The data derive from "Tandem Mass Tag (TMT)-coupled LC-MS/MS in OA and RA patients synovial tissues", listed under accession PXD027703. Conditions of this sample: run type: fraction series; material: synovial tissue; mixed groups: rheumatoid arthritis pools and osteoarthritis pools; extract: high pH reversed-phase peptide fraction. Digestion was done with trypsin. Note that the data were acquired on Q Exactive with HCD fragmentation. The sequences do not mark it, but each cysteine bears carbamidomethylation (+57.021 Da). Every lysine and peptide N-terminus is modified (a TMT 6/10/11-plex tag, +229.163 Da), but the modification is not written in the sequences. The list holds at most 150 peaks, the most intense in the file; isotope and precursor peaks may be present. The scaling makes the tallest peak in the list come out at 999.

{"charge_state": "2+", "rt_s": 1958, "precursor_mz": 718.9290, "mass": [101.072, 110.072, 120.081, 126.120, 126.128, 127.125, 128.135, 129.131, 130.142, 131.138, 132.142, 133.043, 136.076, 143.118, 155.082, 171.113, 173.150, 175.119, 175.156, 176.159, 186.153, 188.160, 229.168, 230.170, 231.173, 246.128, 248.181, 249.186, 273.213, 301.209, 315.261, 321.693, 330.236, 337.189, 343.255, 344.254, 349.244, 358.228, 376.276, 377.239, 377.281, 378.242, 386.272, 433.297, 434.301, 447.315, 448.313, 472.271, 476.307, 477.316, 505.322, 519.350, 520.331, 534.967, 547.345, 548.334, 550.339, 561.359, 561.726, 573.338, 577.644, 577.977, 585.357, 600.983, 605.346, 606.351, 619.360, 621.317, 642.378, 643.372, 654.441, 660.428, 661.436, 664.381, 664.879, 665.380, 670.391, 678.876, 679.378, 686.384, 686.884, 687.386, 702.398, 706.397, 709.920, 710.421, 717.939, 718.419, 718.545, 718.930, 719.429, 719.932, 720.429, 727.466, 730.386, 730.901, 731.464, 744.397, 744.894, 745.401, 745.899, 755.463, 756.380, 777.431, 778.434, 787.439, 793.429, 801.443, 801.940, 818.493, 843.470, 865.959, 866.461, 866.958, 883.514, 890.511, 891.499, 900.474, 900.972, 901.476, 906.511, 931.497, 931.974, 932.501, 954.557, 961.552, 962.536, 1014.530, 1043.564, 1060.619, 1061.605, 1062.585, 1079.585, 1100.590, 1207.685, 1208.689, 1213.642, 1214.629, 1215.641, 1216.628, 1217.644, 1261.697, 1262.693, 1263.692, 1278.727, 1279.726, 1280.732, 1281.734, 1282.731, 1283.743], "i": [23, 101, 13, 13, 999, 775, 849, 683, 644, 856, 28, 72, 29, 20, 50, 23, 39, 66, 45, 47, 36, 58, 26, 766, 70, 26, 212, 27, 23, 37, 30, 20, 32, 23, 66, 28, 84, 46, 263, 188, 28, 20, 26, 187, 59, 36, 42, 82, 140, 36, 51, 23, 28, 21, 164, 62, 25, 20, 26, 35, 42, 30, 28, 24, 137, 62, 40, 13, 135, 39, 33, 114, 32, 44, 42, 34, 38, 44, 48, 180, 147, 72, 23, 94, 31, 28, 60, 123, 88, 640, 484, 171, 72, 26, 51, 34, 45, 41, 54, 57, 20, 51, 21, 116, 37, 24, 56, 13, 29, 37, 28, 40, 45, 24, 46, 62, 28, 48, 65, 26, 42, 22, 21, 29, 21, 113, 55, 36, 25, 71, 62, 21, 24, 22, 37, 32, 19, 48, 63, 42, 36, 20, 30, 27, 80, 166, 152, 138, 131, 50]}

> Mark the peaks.
376.276: y1 | 505.322: y2 | 619.360: y3 | 706.397: y4 | 777.431: y5 | 890.511: y6 | 961.552: y7 | 1060.619: y8 | 377.239: b1 | 476.307: b2 | 547.345: b3 | 660.428: b4 | 731.464: b5 | 818.493: b6 | 472.271: y7-H2O++ | 1043.564: b8-H2O | 349.244: a1 | 448.313: a2 | 519.350: a3 | 709.920: p-H2O++ | 718.930: p++ | 120.081: imm(F) | 230.170: whole tag | 126.120: reporter ion | 126.128: reporter ion | 127.125: reporter ion | 128.135: reporter ion | 129.131: reporter ion | 130.142: reporter ion | 131.138: reporter ion | 132.142: reporter ion isotope | 231.173: whole tag isotope | 377.281: y1 isotope | 378.242: b1 isotope | 661.436: b4 isotope | 710.421: p-H2O++ isotope | 719.429: p++ isotope | 719.932: p++ 2nd isotope | 720.429: p++ 3rd isotope | 778.434: y5 isotope

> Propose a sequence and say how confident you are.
{"FVALASNEK": "99%"}

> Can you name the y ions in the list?
y1, y2, y3, y4, y5, y6, y7 and y8.

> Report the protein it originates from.
DNA fragmentation factor subunit alpha (DFFA, O00273), residues 85 to 93.

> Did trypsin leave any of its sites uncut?
None were missed.

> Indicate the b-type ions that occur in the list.
b1, b2, b3, b4, b5 and b6.